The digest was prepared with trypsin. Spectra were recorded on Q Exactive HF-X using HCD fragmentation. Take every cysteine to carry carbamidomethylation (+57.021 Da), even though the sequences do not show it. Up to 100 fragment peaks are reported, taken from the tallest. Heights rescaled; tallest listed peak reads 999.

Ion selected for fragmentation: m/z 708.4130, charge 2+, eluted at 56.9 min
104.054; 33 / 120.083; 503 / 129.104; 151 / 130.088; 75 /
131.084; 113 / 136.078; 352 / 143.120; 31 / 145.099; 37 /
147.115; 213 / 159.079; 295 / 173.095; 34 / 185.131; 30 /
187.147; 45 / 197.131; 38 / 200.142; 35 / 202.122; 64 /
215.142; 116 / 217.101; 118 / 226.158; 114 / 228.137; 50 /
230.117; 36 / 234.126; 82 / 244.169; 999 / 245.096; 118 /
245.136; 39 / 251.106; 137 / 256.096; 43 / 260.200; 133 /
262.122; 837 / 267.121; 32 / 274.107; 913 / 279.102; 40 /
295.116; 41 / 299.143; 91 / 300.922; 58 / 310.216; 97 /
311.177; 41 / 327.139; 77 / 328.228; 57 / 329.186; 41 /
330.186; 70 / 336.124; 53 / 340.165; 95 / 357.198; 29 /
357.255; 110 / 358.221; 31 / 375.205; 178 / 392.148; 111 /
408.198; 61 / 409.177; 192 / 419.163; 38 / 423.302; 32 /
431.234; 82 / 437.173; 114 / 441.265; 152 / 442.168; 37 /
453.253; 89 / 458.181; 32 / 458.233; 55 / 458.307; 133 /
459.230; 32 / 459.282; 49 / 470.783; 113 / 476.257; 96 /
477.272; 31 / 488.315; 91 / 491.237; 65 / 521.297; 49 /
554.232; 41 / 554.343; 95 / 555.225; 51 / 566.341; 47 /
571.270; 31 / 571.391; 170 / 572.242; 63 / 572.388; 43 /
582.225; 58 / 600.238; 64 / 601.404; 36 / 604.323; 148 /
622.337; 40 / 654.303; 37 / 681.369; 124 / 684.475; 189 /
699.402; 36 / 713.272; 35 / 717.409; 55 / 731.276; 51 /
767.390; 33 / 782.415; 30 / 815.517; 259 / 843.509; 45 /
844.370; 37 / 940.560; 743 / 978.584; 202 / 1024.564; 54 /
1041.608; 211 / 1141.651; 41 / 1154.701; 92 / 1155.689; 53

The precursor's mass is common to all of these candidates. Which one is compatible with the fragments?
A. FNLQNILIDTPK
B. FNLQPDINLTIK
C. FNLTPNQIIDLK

FNLTPNQIIDLK, labeled C. Matched b and y ion counts: 7 for A, 7 for B and 11 for C.

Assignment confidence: 0.90
Fragment assignments: b2 = 262.122; y8 = 940.560; F immonium = 120.083; y1 = 147.115; y9 = 1041.608; b3 = 375.205; y1-18 = 129.104; y2 = 260.200; PNQIID internal = 681.369; b2-17 = 245.096; y8^2+ = 470.783; b4 = 476.257; PNQ internal = 340.165; y10 = 1154.701; y4 = 488.315; PNQI internal = 453.253; a2 = 234.126; y1-17 = 130.088; b9-17 = 1024.564; PNQII internal = 566.341; y7 = 843.509; NLT internal = 329.186; NLT-18 internal = 311.177; y5 = 601.404; p-18^2+ = 699.402; b4-17 = 459.230; b3-18 = 357.198